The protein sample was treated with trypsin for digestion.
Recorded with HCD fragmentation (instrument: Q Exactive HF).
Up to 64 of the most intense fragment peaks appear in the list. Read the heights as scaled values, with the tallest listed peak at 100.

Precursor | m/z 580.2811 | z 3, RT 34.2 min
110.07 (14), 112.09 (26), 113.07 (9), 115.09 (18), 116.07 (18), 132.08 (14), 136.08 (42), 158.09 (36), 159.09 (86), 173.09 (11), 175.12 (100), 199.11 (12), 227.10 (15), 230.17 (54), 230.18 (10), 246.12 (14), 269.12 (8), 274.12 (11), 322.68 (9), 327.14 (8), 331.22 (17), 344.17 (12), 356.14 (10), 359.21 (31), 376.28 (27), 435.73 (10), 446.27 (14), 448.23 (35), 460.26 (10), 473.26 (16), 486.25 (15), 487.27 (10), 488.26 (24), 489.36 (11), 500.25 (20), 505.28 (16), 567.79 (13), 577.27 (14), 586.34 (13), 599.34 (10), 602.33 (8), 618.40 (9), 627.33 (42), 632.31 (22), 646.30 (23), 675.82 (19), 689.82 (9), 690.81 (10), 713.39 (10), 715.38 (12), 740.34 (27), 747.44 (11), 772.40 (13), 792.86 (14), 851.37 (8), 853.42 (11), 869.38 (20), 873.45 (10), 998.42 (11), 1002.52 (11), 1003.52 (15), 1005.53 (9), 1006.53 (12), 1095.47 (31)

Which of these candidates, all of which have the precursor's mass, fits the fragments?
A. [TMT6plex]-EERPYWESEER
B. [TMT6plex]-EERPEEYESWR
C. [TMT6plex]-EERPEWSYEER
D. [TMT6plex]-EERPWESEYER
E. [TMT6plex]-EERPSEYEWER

B, sequence [TMT6plex]-EERPEEYESWR. Counting the matched b and y ions gives 7 for A, 15 for B, 9 for C, 7 for D and 7 for E.

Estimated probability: 0.99
Annotated peaks: 112.09 -> R-NH3 immonium, 136.08 -> Y immonium, 158.09 -> y1-NH3, 159.09 -> W immonium, 175.12 -> y1, 199.11 -> int. PE-CO, 227.10 -> int. PE, 230.17 -> cleaved tag, 246.12 -> int. SW-CO, 274.12 -> int. SW, 322.68 -> b3^2, 331.22 -> a1, 344.17 -> y2-NH3, 356.14 -> int. PEE, 359.21 -> b1, 435.73 -> b5^2, 448.23 -> y3, 460.26 -> a2, 488.26 -> b2, 500.25 -> b6^2, 577.27 -> y4, 627.33 -> b3-NH3, 646.30 -> b8^2, 689.82 -> b9^2, 690.81 -> y10^2, 740.34 -> y5, 851.37 -> y6-H2O, 853.42 -> b5-NH3, 869.38 -> y6, 998.42 -> y7, 1095.47 -> y8